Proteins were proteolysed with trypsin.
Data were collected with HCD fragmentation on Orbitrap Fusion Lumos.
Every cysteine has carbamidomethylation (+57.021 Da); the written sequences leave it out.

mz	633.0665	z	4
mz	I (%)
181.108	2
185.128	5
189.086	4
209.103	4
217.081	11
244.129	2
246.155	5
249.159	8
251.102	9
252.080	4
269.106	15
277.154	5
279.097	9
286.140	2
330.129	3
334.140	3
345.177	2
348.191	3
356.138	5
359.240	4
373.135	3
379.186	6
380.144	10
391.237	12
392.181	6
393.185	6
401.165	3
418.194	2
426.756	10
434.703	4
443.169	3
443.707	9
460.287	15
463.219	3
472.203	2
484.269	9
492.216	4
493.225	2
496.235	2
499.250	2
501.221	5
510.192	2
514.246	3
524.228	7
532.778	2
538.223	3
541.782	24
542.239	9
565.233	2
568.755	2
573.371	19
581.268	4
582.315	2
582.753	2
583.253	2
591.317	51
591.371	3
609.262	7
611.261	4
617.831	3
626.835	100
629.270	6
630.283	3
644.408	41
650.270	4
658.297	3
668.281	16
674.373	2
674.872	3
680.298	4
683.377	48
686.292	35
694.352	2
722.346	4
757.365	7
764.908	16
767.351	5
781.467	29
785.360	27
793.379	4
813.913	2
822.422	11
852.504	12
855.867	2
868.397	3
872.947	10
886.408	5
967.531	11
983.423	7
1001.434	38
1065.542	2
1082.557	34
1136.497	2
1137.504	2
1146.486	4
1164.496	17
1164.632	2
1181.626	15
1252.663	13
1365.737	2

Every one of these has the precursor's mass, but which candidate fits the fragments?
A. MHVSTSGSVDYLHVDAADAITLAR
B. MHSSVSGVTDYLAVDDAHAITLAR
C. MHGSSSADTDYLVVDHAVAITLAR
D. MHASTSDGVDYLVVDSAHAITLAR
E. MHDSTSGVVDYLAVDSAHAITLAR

MHSSVSGVTDYLAVDDAHAITLAR, option B. Series b and y, matched ions: 19 for A, 36 for B, 6 for C, 10 for D and 11 for E.

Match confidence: 99%
Matched peaks:
* 246.16 = y2 +AR
* 359.24 = y3 +L
* 460.29 = y4 +T
* 573.37 = y5 +I
* 644.41 = y6 +A
* 781.47 = y7 +H
* 391.24 = y7²⁺
* 852.50 = y8 +A
* 426.76 = y8²⁺
* 967.53 = y9 +D
* 484.27 = y9²⁺
* 1082.56 = y10 +D
* 541.78 = y10²⁺
* 1181.63 = y11 +V
* 591.32 = y11²⁺
* 1252.66 = y12 +A
* 626.84 = y12²⁺
* 1365.74 = y13 +L
* 683.38 = y13²⁺
* 764.91 = y14²⁺ +Y
* 822.42 = y15²⁺ +D
* 872.95 = y16²⁺ +T
* 269.11 = b2 +MH
* 356.14 = b3 +S
* 443.17 = b4 +S
* 542.24 = b5 +V
* 629.27 = b6 +S
* 686.29 = b7 +G
* 785.36 = b8 +V
* 393.19 = b8²⁺
* 886.41 = b9 +T
* 443.71 = b9²⁺
* 1001.43 = b10 +D
* 501.22 = b10²⁺
* 1164.50 = b11 +Y
* 582.75 = b11²⁺
* 532.78 = y10-H2O²⁺
* 582.32 = y11-H2O²⁺
* 617.83 = y12-H2O²⁺
* 674.37 = y13-H2O²⁺
* 813.91 = y15-NH3²⁺
* 524.23 = b5-H2O
* 611.26 = b6-H2O
* 668.28 = b7-H2O
* 767.35 = b8-H2O
* 868.40 = b9-H2O
* 434.70 = b9-H2O²⁺
* 983.42 = b10-H2O
* 492.22 = b10-H2O²⁺
* 1146.49 = b11-H2O
* 630.28 = b12-H2O²⁺
* 514.25 = a5
* 658.30 = a7
* 757.37 = a8
* 1136.50 = a11
* 181.11 = AH-CO internal
* 185.13 = LA internal
* 189.09 = TD-CO internal
* 209.10 = AH internal
* 217.08 = TD internal
* 244.13 = VSG internal
* 249.16 = YL-CO internal
* 251.10 = DY-CO internal
* 277.15 = YL internal
* 279.10 = DY internal
* 286.14 = AVD internal
* 330.13 = VDD internal
* 345.18 = SGVT internal
* 348.19 = YLA internal
* 380.14 = TDY internal
* 392.18 = DYL internal
* 401.17 = AVDD internal
* 463.22 = DYLA internal
* 493.23 = TDYL internal
* 583.25 = b11²⁺ isotope
* 674.87 = y13-H2O²⁺ isotope
* 1137.50 = a11 isotope